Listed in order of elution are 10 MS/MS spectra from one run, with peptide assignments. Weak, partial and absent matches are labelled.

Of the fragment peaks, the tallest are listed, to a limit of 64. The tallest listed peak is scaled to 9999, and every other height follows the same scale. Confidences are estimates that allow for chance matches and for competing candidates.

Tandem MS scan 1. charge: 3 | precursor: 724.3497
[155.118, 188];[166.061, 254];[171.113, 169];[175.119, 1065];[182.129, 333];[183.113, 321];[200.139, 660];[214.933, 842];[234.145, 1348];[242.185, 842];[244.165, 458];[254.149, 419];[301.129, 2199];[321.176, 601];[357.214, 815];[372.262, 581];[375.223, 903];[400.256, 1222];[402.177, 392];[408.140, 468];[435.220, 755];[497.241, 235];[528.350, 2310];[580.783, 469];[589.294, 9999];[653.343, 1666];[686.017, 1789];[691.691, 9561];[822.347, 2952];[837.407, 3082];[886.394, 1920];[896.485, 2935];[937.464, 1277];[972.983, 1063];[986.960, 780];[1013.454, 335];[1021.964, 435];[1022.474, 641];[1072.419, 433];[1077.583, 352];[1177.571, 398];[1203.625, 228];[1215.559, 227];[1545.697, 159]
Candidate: KASLKPSDS[+79.9663]PRSVSSENSSK, 70%; KASLKPS[+79.9663]DSPRSVSSENSSK, 10%; KASLKPSDSPRSVS[+79.9663]SENSSK, 5%
Peaks accounted for for the leading candidate:
[155.118, 188] [?];[166.061, 254] [?];[171.113, 169] [?];[175.119, 1065] [?];[182.129, 333] [b2-18];[183.113, 321] [b2-17];[200.139, 660] [b2];[214.933, 842] [?];[234.145, 1348] [y2];[242.185, 842] [internal LK];[244.165, 458] [?];[254.149, 419] [?];[301.129, 2199] [?];[321.176, 601] [y3];[357.214, 815] [?];[372.262, 581] [a4];[375.223, 903] [?];[400.256, 1222] [b4];[402.177, 392] [?];[408.140, 468] [?];[435.220, 755] [y4];[497.241, 235] [?];[528.350, 2310] [b5];[580.783, 469] [y11-17^2+];[589.294, 9999] [y11^2+];[653.343, 1666] [?];[686.017, 1789] [?];[691.691, 9561] [prec-98^3+];[822.347, 2952] [y15^2+];[837.407, 3082] [?];[886.394, 1920] [y16^2+];[896.485, 2935] [b9-98];[937.464, 1277] [y18-98^2+];[972.983, 1063] [y19-98^2+];[986.960, 780] [?];[1013.454, 335] [y19-17^2+];[1021.964, 435] [y19^2+];[1022.474, 641] [y19^2+ 13C];[1072.419, 433] [?];[1077.583, 352] [?];[1177.571, 398] [y11];[1203.625, 228] [?];[1215.559, 227] [?];[1545.697, 159] [y15-98]

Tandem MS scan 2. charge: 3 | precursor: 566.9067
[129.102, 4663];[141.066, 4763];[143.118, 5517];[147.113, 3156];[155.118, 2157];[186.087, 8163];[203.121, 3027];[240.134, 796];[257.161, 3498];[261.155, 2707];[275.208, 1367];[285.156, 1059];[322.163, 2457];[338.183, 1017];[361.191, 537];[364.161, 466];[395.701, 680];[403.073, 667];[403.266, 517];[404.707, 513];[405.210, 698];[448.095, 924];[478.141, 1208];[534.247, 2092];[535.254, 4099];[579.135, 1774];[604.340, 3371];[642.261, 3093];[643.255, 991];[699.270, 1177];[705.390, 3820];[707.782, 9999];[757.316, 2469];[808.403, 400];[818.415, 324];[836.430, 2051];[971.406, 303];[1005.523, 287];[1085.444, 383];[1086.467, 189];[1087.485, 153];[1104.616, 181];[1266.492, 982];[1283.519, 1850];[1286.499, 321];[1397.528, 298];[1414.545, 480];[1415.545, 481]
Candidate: GGAVMCE[-18.0106]NCM[+15.9949]TSNQKK, 80%
Peaks accounted for:
[129.102, 4663] [y1-18];[141.066, 4763] [?];[143.118, 5517] [?];[147.113, 3156] [y1];[155.118, 2157] [?];[186.087, 8163] [b3];[203.121, 3027] [?];[240.134, 796] [?];[257.161, 3498] [a4];[261.155, 2707] [?];[275.208, 1367] [y2];[285.156, 1059] [b4];[322.163, 2457] [?];[338.183, 1017] [?];[361.191, 537] [?];[364.161, 466] [?];[395.701, 680] [?];[403.073, 667] [?];[403.266, 517] [y3];[404.707, 513] [?];[405.210, 698] [?];[448.095, 924] [?];[478.141, 1208] [?];[534.247, 2092] [?];[535.254, 4099] [?];[579.135, 1774] [?];[604.340, 3371] [y5];[642.261, 3093] [y11^2+];[643.255, 991] [?];[699.270, 1177] [y12-17^2+];[705.390, 3820] [y6];[707.782, 9999] [y12^2+];[757.316, 2469] [y13^2+];[808.403, 400] [?];[818.415, 324] [?];[836.430, 2051] [?];[971.406, 303] [?];[1005.523, 287] [?];[1085.444, 383] [?];[1086.467, 189] [?];[1087.485, 153] [?];[1104.616, 181] [?];[1266.492, 982] [y11-17];[1283.519, 1850] [y11];[1286.499, 321] [?];[1397.528, 298] [y12-17];[1414.545, 480] [y12];[1415.545, 481] [y12 13C]

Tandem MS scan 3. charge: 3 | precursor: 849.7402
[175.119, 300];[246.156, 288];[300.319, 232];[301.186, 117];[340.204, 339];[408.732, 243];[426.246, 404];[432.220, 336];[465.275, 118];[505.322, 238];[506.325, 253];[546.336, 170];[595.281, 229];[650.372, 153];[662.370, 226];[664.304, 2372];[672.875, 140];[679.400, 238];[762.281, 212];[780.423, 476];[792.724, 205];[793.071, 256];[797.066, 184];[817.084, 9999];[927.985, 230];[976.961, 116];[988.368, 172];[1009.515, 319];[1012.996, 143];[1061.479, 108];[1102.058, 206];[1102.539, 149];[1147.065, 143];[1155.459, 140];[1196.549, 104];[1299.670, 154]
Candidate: TSSRYS[+79.9663]PESQSQTVLHPRPGPR, 90%
Theoretical neutral mass: 2546.2027 Da
Bond coverage: 10 of 21
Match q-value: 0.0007
Protein: Nuclear receptor corepressor 1 (Ncor1, Q60974)
Peaks accounted for:
[175.119, 300] [y1];[246.156, 288] [?];[300.319, 232] [?];[301.186, 117] [?];[340.204, 339] [y6^2+];[408.732, 243] [y7^2+];[426.246, 404] [y4];[432.220, 336] [b4];[465.275, 118] [y8^2+];[505.322, 238] [?];[506.325, 253] [?];[546.336, 170] [?];[595.281, 229] [b5];[650.372, 153] [?];[662.370, 226] [y6-17];[664.304, 2372] [b6-98];[672.875, 140] [y12^2+];[679.400, 238] [y6];[762.281, 212] [b6];[780.423, 476] [y14^2+];[792.724, 205] [?];[793.071, 256] [?];[797.066, 184] [?];[817.084, 9999] [prec-98^3+];[927.985, 230] [y17-98^2+];[976.961, 116] [y17^2+];[988.368, 172] [b8];[1009.515, 319] [y18-98^2+];[1012.996, 143] [?];[1061.479, 108] [b18^2+];[1102.058, 206] [?];[1102.539, 149] [?];[1147.065, 143] [?];[1155.459, 140] [?];[1196.549, 104] [?];[1299.670, 154] [?]

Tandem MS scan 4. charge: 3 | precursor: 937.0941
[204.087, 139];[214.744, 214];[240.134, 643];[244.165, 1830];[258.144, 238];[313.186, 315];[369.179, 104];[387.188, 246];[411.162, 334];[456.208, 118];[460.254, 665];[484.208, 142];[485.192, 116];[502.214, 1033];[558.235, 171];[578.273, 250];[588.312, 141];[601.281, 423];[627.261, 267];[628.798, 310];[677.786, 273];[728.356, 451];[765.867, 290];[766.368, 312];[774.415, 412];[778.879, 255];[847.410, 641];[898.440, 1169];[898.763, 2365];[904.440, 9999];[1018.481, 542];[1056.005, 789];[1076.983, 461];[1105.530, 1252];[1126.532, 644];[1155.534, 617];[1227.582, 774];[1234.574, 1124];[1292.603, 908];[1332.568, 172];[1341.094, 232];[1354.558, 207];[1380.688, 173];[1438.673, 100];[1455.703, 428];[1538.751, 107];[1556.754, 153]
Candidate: KEEDVGVERGNLETHEDSQVFS[+79.9663]PK, 99%
Theoretical neutral mass: 2808.2603 Da
Bond coverage: 12 of 23
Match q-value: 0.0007
Protein: Zinc finger CCCH domain-containing protein 13 (Zc3h13, E9Q784)
Peaks accounted for:
[204.087, 139] [?];[214.744, 214] [?];[240.134, 643] [b2-18];[244.165, 1830] [y2];[258.144, 238] [b2];[313.186, 315] [y3-98];[369.179, 104] [b3-18];[387.188, 246] [b3];[411.162, 334] [y3];[456.208, 118] [?];[460.254, 665] [y4-98];[484.208, 142] [b4-18];[485.192, 116] [b4-17];[502.214, 1033] [b4];[558.235, 171] [y4];[578.273, 250] [y10-98^2+];[588.312, 141] [?];[601.281, 423] [b5];[627.261, 267] [y10^2+];[628.798, 310] [y11-98^2+];[677.786, 273] [y11^2+];[728.356, 451] [b13^2+];[765.867, 290] [?];[766.368, 312] [?];[774.415, 412] [y7-98];[778.879, 255] [b14^2+];[847.410, 641] [b15^2+];[898.440, 1169] [?];[898.763, 2365] [?];[904.440, 9999] [prec-98^3+];[1018.481, 542] [y9-98];[1056.005, 789] [y19-98^2+];[1076.983, 461] [b19^2+];[1105.530, 1252] [?];[1126.532, 644] [b20^2+];[1155.534, 617] [y10-98];[1227.582, 774] [y22-98^2+];[1234.574, 1124] [b22-98^2+];[1292.603, 908] [?];[1332.568, 172] [y23-17^2+];[1341.094, 232] [y23^2+];[1354.558, 207] [y11];[1380.688, 173] [?];[1438.673, 100] [b13-17];[1455.703, 428] [b13];[1538.751, 107] [b14-18];[1556.754, 153] [b14]

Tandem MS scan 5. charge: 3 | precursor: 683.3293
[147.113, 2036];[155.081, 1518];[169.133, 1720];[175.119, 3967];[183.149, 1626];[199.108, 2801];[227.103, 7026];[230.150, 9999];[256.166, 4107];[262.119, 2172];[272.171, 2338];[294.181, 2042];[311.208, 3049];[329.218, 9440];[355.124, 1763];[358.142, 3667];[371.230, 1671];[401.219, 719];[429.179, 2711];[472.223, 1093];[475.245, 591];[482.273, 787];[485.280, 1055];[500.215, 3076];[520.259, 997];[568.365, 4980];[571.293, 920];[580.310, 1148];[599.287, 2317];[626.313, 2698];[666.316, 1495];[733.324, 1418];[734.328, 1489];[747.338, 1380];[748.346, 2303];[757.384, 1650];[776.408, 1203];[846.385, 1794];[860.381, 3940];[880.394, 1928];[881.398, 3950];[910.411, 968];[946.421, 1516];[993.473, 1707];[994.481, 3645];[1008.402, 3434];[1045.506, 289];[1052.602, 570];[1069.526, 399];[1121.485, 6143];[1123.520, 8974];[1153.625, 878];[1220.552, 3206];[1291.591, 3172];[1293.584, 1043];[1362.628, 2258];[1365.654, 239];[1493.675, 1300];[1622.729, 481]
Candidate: TKVPE[-18.0106]M[+15.9949]AAVLCSHCGQTFK, 50%; TKVPEM[+15.9949]AAVLCS[-18.0106]HCGQTFK, 5%
Peaks accounted for for the leading candidate:
[147.113, 2036] [y1];[155.081, 1518] [?];[169.133, 1720] [?];[175.119, 3967] [?];[183.149, 1626] [?];[199.108, 2801] [?];[227.103, 7026] [?];[230.150, 9999] [b2];[256.166, 4107] [?];[262.119, 2172] [?];[272.171, 2338] [?];[294.181, 2042] [y2];[311.208, 3049] [b3-18];[329.218, 9440] [b3];[355.124, 1763] [?];[358.142, 3667] [?];[371.230, 1671] [?];[401.219, 719] [?];[429.179, 2711] [?];[472.223, 1093] [?];[475.245, 591] [?];[482.273, 787] [?];[485.280, 1055] [?];[500.215, 3076] [?];[520.259, 997] [?];[568.365, 4980] [?];[571.293, 920] [b11^2+];[580.310, 1148] [y5];[599.287, 2317] [?];[626.313, 2698] [?];[666.316, 1495] [b6-18];[733.324, 1418] [?];[734.328, 1489] [?];[747.338, 1380] [y14-18^2+];[748.346, 2303] [?];[757.384, 1650] [?];[776.408, 1203] [?];[846.385, 1794] [?];[860.381, 3940] [y16^2+];[880.394, 1928] [?];[881.398, 3950] [?];[910.411, 968] [?];[946.421, 1516] [?];[993.473, 1707] [?];[994.481, 3645] [?];[1008.402, 3434] [?];[1045.506, 289] [?];[1052.602, 570] [?];[1069.526, 399] [?];[1121.485, 6143] [?];[1123.520, 8974] [y10];[1153.625, 878] [?];[1220.552, 3206] [?];[1291.591, 3172] [?];[1293.584, 1043] [?];[1362.628, 2258] [?];[1365.654, 239] [b13];[1493.675, 1300] [y14-18];[1622.729, 481] [y15]

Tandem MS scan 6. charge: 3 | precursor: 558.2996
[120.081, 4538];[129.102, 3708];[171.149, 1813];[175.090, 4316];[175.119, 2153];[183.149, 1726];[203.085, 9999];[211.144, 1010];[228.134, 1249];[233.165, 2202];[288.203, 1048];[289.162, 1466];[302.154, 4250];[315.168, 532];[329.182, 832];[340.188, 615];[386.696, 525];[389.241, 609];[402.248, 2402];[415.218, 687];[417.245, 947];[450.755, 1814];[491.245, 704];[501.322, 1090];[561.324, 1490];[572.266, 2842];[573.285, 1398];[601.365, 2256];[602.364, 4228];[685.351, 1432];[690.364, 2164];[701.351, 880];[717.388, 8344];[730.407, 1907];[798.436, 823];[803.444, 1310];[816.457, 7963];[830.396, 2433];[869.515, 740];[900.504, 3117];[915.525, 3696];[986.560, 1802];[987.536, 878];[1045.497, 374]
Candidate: DAKEQISPLETALEK at M+1, 99%
Theoretical neutral mass: 1670.8727 Da
Bond coverage: 8 of 14
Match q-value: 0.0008
Protein: DNA repair protein RAD50 (Rad50, P70388)
Peaks accounted for:
[120.081, 4538] [?];[129.102, 3708] [y1-18];[171.149, 1813] [?];[175.090, 4316] [?];[175.119, 2153] [?];[183.149, 1726] [?];[203.085, 9999] [?];[211.144, 1010] [?];[228.134, 1249] [?];[233.165, 2202] [?];[288.203, 1048] [?];[289.162, 1466] [?];[302.154, 4250] [?];[315.168, 532] [b3];[329.182, 832] [?];[340.188, 615] [?];[386.696, 525] [b7^2+];[389.241, 609] [y3];[402.248, 2402] [?];[415.218, 687] [?];[417.245, 947] [?];[450.755, 1814] [y8^2+];[491.245, 704] [?];[501.322, 1090] [?];[561.324, 1490] [y5];[572.266, 2842] [b5];[573.285, 1398] [?];[601.365, 2256] [?];[602.364, 4228] [?];[685.351, 1432] [b6];[690.364, 2164] [y6];[701.351, 880] [?];[717.388, 8344] [?];[730.407, 1907] [?];[798.436, 823] [?];[803.444, 1310] [y7];[816.457, 7963] [?];[830.396, 2433] [?];[869.515, 740] [?];[900.504, 3117] [y8];[915.525, 3696] [?];[986.560, 1802] [?];[987.536, 878] [y9];[1045.497, 374] [?]

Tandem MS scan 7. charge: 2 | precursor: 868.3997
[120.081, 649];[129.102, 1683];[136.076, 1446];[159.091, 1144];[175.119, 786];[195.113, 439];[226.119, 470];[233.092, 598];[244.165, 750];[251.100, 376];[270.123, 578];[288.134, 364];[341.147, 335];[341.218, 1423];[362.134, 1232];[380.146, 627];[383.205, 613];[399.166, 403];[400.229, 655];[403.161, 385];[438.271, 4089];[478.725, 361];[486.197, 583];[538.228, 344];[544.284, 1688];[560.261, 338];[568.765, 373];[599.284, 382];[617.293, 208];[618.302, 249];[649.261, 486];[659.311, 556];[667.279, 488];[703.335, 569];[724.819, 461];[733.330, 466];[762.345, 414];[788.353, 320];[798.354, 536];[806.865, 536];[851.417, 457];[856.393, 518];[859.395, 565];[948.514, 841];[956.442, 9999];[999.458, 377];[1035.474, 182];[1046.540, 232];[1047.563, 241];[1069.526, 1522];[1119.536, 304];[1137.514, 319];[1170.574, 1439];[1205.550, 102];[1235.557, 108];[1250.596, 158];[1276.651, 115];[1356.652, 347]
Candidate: not identified

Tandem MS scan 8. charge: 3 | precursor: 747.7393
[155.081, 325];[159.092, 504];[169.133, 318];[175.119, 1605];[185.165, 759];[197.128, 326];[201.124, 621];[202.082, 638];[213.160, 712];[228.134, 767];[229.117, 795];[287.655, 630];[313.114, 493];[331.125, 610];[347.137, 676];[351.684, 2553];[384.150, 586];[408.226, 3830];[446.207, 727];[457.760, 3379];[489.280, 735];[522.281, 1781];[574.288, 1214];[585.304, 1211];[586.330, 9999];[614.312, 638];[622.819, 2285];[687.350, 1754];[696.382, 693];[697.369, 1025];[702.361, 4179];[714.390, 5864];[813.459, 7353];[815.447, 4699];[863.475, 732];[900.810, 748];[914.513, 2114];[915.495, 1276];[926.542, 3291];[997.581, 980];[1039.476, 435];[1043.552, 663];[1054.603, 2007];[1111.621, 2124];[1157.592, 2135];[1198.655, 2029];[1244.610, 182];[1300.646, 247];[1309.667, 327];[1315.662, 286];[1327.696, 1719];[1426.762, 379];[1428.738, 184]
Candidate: unknown

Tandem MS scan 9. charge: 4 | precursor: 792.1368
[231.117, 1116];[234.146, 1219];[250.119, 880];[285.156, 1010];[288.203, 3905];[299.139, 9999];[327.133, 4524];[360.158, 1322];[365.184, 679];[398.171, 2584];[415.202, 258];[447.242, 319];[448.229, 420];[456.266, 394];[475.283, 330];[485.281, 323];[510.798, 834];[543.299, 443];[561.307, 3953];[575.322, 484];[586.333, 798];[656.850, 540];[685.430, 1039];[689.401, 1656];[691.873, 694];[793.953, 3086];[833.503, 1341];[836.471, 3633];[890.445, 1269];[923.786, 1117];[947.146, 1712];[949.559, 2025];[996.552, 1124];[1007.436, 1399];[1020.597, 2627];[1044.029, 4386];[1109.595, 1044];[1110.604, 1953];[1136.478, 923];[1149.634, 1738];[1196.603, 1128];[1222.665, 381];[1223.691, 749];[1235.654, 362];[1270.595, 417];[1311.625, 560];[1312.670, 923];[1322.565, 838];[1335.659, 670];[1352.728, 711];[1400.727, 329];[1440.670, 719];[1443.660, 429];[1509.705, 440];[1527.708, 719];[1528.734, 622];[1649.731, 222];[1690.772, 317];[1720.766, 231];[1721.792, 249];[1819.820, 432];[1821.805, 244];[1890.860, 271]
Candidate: YYAVNYPLRDGIDDE[-18.0106]SYEAIFKPVMSK, 20%; YYAVNYPLRD[-18.0106]GIDDESYEAIFKPVMSK, 15%; YYAVNYPLRDGID[-18.0106]DESYEAIFKPVMSK, 15%; YYAVNYPLRDGIDD[-18.0106]ESYEAIFKPVMSK, 15%
Peaks accounted for for the leading candidate:
[231.117, 1116] [internal VM];[234.146, 1219] [y2];[250.119, 880] [?];[285.156, 1010] [internal AVN];[288.203, 3905] [?];[299.139, 9999] [a2];[327.133, 4524] [b2];[360.158, 1322] [?];[365.184, 679] [y3];[398.171, 2584] [b3];[415.202, 258] [internal PVMS];[447.242, 319] [?];[448.229, 420] [?];[456.266, 394] [internal KPVM];[475.283, 330] [y8^2+];[485.281, 323] [?];[510.798, 834] [y9^2+];[543.299, 443] [y5-18];[561.307, 3953] [y5];[575.322, 484] [y10^2+];[586.333, 798] [?];[656.850, 540] [y11^2+];[685.430, 1039] [?];[689.401, 1656] [y6];[691.873, 694] [?];[793.953, 3086] [?];[833.503, 1341] [?];[836.471, 3633] [y7];[890.445, 1269] [y23^3+];[923.786, 1117] [?];[947.146, 1712] [y25^3+];[949.559, 2025] [y8];[996.552, 1124] [?];[1007.436, 1399] [?];[1020.597, 2627] [y9];[1044.029, 4386] [?];[1109.595, 1044] [?];[1110.604, 1953] [?];[1136.478, 923] [?];[1149.634, 1738] [y10];[1196.603, 1128] [y21^2+];[1222.665, 381] [?];[1223.691, 749] [?];[1235.654, 362] [?];[1270.595, 417] [?];[1311.625, 560] [?];[1312.670, 923] [?];[1322.565, 838] [?];[1335.659, 670] [?];[1352.728, 711] [?];[1400.727, 329] [?];[1440.670, 719] [?];[1443.660, 429] [?];[1509.705, 440] [?];[1527.708, 719] [?];[1528.734, 622] [?];[1649.731, 222] [?];[1690.772, 317] [?];[1720.766, 231] [?];[1721.792, 249] [?];[1819.820, 432] [?];[1821.805, 244] [?];[1890.860, 271] [?]

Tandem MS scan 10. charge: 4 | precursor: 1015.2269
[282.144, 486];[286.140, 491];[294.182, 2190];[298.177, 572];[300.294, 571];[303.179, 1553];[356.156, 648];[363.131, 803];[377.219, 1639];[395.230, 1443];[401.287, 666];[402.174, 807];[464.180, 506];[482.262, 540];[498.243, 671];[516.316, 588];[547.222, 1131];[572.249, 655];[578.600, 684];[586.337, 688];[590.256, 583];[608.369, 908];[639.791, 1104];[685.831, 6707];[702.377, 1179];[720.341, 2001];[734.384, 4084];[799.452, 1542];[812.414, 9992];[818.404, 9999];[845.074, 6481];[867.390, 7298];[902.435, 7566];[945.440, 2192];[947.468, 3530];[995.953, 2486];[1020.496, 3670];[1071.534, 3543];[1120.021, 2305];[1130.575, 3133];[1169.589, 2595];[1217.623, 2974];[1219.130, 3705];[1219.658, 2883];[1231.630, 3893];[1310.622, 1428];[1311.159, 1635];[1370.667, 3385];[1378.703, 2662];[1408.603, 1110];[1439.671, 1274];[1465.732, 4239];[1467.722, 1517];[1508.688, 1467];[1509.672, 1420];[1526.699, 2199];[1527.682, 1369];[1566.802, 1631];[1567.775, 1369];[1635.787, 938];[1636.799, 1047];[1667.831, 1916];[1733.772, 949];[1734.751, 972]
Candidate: FTPNGSSFSISWQSPPVTFTGVPVS[+79.9663]PPHHPTAGSGEQR, 85%
Theoretical neutral mass: 4056.8796 Da
Bond coverage: 9 of 37
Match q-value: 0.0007
Protein: Zinc finger protein 704 (Znf704, Q9ERQ3)
Peaks accounted for:
[282.144, 486] [internal SPP];[286.140, 491] [?];[294.182, 2190] [internal PPV];[298.177, 572] [internal PVT];[300.294, 571] [?];[303.179, 1553] [y2];[356.156, 648] [internal PNGS];[363.131, 803] [?];[377.219, 1639] [?];[395.230, 1443] [internal PPVT];[401.287, 666] [?];[402.174, 807] [?];[464.180, 506] [?];[482.262, 540] [?];[498.243, 671] [?];[516.316, 588] [?];[547.222, 1131] [?];[572.249, 655] [?];[578.600, 684] [y16^3+];[586.337, 688] [?];[590.256, 583] [internal PNGSSF];[608.369, 908] [?];[639.791, 1104] [?];[685.831, 6707] [y13^2+];[702.377, 1179] [?];[720.341, 2001] [y14-98^2+];[734.384, 4084] [?];[799.452, 1542] [?];[812.414, 9992] [?];[818.404, 9999] [y16-98^2+];[845.074, 6481] [?];[867.390, 7298] [y16^2+];[902.435, 7566] [y9];[945.440, 2192] [y18^2+];[947.468, 3530] [?];[995.953, 2486] [y19^2+];[1020.496, 3670] [b10-18];[1071.534, 3543] [?];[1120.021, 2305] [y21^2+];[1130.575, 3133] [?];[1169.589, 2595] [?];[1217.623, 2974] [y24-98^2+];[1219.130, 3705] [?];[1219.658, 2883] [?];[1231.630, 3893] [?];[1310.622, 1428] [?];[1311.159, 1635] [?];[1370.667, 3385] [y13];[1378.703, 2662] [?];[1408.603, 1110] [?];[1439.671, 1274] [b13];[1465.732, 4239] [?];[1467.722, 1517] [?];[1508.688, 1467] [b14-18];[1509.672, 1420] [b14-17];[1526.699, 2199] [b14];[1527.682, 1369] [?];[1566.802, 1631] [?];[1567.775, 1369] [?];[1635.787, 938] [y16-98];[1636.799, 1047] [y16-98 13C];[1667.831, 1916] [?];[1733.772, 949] [y16];[1734.751, 972] [?]

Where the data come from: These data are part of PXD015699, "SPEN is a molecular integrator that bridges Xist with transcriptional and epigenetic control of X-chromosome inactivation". Derived from Mus musculus. Recorded for this sample: material: nuclear extract; extract: GFP-trap immunoprecipitate. Proteins were subjected to digestion with trypsin. The peptide ions were fragmented by HCD; the mass spectrometer was Q Exactive HF-X.